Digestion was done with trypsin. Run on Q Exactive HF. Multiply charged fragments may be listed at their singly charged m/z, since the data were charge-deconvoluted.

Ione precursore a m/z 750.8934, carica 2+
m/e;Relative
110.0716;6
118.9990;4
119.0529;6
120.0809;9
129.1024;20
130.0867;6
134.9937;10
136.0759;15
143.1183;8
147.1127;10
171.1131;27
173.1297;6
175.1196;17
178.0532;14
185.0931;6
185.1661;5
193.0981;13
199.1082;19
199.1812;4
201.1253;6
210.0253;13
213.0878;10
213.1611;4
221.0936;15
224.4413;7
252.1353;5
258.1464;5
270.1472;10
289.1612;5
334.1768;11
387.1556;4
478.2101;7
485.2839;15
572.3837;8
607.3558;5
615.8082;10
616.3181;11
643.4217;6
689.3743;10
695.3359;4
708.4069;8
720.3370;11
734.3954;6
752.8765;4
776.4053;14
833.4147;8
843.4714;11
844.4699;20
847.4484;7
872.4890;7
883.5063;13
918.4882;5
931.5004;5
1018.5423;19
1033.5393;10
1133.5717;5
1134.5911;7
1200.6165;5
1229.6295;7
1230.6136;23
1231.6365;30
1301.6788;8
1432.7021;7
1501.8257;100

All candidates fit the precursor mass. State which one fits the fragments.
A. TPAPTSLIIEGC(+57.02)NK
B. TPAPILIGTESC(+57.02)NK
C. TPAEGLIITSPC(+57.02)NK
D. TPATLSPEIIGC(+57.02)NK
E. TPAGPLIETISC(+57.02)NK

(A)

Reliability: very high, 99%
Explained peaks: y1-H2O (129.10), y1-NH3 (130.09), y1 (147.11), a2 (171.11), b2 (199.11), b3-H2O (252.14), b3 (270.15), y4 (478.21), y11(2+) (616.32), y6 (720.34), y7 (833.41), y9 (1033.54), y10 (1134.59), y11 (1231.64)